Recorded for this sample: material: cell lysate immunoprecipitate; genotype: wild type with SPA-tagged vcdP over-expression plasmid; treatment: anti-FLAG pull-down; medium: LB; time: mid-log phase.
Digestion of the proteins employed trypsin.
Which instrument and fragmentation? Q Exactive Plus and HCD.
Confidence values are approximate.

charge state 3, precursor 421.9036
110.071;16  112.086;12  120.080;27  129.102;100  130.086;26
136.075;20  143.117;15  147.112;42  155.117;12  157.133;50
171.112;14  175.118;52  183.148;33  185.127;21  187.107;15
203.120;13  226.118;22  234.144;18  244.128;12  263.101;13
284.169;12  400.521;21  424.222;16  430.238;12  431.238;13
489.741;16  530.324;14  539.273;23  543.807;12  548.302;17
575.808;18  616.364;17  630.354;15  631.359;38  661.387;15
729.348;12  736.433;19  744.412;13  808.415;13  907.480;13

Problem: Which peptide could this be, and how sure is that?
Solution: IDKVM[Oxidation]LGSVASK
Match probability: 0.99

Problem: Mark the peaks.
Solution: 129.102 (y1-H2O) | 130.086 (y1-NH3) | 147.112 (y1) | 234.144 (y2) | 543.807 (y11-CH4SO^2) | 548.302 (y6) | 575.808 (y11^2) | 661.387 (y7) | 808.415 (y8) | 907.480 (y9)